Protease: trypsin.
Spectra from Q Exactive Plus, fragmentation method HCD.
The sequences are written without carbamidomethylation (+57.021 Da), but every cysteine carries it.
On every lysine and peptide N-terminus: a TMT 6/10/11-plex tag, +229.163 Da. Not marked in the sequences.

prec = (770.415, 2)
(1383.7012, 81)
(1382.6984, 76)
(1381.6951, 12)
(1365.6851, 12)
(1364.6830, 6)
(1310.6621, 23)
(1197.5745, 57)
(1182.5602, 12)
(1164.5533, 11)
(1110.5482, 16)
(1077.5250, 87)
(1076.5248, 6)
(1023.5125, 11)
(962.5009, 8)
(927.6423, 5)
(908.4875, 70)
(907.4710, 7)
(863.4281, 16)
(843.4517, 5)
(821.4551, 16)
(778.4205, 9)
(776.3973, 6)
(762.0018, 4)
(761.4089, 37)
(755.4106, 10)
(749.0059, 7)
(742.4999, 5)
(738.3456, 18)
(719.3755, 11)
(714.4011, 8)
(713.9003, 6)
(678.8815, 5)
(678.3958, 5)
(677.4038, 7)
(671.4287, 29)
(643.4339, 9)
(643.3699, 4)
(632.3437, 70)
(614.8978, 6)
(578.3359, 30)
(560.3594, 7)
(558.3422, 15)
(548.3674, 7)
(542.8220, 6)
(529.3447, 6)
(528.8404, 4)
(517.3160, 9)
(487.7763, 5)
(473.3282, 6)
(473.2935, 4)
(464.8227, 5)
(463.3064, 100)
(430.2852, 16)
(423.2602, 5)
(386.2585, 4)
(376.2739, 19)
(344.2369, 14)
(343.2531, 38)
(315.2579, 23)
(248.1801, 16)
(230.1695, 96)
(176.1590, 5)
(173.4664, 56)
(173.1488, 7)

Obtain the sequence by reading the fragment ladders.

The precursor m/z of 770.415 at charge 2+ translates to a neutral mass of 1538.815 Da.

The y-ion series, read from the C-terminus, with a start of 19.018 (water plus a proton):
y1 376.2739: +357.2561 = K(+229.16)
y2 463.3064: +87.0325 = S
y3 578.3359: +115.0295 = D
y4 677.4038: +99.0679 = V
y6 821.4551: +144.0513 = a mass that would fit G + S
y7 908.4875: +87.0324 = S
y8 1023.5125: +115.0250 = D
y9 1110.5482: +87.0357 = S
y10 1197.5745: +87.0263 = S
Gap between the last y ion and the whole peptide (MH+): 342.25 = L/I with the terminal +229.16

The b-ion series, read from the N-terminus, with a start of 1.007 (one proton):
b1 343.2531: +342.2458 = L/I with the terminal +229.16
b2 430.2852: +87.0321 = S
b3 517.3160: +87.0308 = S
b4 632.3437: +115.0277 = D
b5 719.3755: +87.0318 = S
b6 776.3973: +57.0218 = G
b7 863.4281: +87.0308 = S
b8 962.5009: +99.0728 = V
b9 1077.5250: +115.0241 = D
b10 1164.5533: +87.0283 = S
From the last b ion to the whole peptide (MH+, less water): 357.26 = K(+229.16)

LSSDSGSVDSK, calculated mass 1538.819 Da, is the peptide that was matched. The steps do not tell L from I, so the letters chosen there are not shown by the ladders.

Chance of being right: 99%
Matched peaks: whole tag at 230.1695, a1 at 315.2579, b1 at 343.2531, y1 at 376.2739, b2 at 430.2852, y2 at 463.3064, b3 at 517.3160, y3 at 578.3359, b4 at 632.3437, y4 at 677.4038, b5 at 719.3755, parent-H2O²⁺ at 761.4089, b6 at 776.3973, y6 at 821.4551, b7 at 863.4281, y7 at 908.4875, b8 at 962.5009, y8 at 1023.5125, b9 at 1077.5250, y9 at 1110.5482, b10 at 1164.5533, y10 at 1197.5745